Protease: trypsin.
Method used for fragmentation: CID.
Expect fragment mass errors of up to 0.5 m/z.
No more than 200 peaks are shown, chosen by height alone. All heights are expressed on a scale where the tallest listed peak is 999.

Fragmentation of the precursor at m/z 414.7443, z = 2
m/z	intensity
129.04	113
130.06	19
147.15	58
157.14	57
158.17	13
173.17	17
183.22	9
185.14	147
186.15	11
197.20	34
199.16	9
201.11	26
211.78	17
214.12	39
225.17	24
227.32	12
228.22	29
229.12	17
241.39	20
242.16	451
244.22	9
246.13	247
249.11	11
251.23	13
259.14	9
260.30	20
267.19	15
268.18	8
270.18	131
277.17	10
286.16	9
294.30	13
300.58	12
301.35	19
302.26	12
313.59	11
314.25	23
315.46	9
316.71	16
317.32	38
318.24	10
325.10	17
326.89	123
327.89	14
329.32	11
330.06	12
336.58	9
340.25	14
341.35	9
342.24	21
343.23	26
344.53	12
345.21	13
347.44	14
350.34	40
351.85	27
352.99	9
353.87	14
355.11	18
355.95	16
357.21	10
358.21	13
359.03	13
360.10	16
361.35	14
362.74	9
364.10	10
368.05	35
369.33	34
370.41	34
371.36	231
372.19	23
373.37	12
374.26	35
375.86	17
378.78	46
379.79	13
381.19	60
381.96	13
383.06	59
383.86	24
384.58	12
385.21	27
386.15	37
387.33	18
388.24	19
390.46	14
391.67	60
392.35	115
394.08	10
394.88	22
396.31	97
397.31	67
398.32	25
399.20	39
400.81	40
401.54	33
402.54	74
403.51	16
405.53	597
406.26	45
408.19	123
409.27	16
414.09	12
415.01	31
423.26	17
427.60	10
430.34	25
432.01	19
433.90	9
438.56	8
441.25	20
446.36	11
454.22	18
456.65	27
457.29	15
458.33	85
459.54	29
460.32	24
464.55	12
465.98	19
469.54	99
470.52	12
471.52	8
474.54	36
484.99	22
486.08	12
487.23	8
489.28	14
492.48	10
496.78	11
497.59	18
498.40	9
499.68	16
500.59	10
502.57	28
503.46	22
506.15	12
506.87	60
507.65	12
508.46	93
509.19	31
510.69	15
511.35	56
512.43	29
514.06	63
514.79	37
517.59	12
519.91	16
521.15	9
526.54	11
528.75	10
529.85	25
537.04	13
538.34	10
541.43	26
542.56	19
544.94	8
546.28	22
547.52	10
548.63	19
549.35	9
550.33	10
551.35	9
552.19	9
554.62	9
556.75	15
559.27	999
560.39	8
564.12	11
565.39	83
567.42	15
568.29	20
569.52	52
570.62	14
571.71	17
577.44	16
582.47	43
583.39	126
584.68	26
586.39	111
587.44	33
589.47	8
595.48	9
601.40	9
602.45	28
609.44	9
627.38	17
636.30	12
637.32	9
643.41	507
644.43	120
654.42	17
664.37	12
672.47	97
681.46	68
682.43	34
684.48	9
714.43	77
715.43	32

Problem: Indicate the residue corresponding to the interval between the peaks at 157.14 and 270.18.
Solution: Observed 113.04, residue mass 113.08, matched to leucine or isoleucine (L/I).

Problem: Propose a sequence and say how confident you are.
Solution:
1) (+57.02)-VITPDVK, probability 0.90

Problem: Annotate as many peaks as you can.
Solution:
559.27  y5
405.53  precursor-H2O 2+
242.16  a2
246.13  y2
371.36  b3
270.18  b2
583.39  b5
129.04  a1 or y1-H2O
672.47  y6
458.33  y4
565.39  b5-H2O
147.15  y1
157.14  b1
372.19  b3 isotope
560.39  y5 isotope

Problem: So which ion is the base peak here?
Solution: The peak at m/z 559.27 is the ion y5, which here means the last 5 residues (TPDVK), charge 1+.

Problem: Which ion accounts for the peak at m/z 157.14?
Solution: The ion observed at m/z 157.14 is b1. It represents the first residue (V), charge 1+.